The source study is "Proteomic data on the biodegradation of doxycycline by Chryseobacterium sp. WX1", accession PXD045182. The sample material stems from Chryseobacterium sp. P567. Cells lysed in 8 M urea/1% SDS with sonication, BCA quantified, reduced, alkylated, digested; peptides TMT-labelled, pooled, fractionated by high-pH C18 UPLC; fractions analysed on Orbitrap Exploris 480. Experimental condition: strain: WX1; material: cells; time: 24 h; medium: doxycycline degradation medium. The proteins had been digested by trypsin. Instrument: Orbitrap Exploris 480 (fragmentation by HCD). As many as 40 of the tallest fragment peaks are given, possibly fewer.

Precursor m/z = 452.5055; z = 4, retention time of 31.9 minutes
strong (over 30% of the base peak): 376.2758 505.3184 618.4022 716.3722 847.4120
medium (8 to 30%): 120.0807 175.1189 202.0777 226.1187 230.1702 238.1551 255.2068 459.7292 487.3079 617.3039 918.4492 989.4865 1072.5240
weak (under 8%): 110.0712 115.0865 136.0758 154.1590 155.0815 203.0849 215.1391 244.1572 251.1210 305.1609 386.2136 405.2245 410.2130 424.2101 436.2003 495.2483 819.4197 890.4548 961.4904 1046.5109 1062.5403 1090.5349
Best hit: FTRPDVMAATVIEK[+229.1629] (confidence 99%)
Mods: a TMT 6/10/11-plex tag on K14
Explained intensity: 78%
Order not shown by the fragments: F1-R3, P4-D5
Fragment ions: 505.3184 = y2, 376.2758 = y1, 847.4120 = b7, 618.4022 = y3, 716.3722 = b6, 1072.5240 = b10-H2O, 918.4492 = b8, 617.3039 = b5, 120.0807 = Imm-F, 230.1702 = intact tag, 487.3079 = y2-H2O, 989.4865 = b9, 459.7292 = b8 2+, 244.1572 = y2-H2O 2+, 1090.5349 = b10, 424.2101 = b7 2+, 890.4548 = a8, 961.4904 = a9, 405.2245 = b3, 1062.5403 = a10, 203.0849 = int. MA, 495.2483 = b9 2+, 819.4197 = a7